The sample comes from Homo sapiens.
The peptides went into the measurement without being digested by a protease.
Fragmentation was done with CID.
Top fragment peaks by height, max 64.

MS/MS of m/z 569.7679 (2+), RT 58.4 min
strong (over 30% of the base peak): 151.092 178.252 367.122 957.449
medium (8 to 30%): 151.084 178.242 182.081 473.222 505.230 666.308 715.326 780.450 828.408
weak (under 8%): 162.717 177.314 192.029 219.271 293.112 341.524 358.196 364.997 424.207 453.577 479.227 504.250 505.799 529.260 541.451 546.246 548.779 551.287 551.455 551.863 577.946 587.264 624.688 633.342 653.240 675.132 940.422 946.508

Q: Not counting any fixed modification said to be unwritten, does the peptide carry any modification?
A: No, there is none to report.

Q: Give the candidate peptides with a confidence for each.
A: TELENQLEY
Estimated confidence: 99%

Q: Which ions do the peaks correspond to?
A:
182.081	y1
293.112	y2-H2O
424.207	y3
473.222	b4
587.264	b5
666.308	y5
715.326	b6
828.408	b7
940.422	b8-NH3
957.449	b8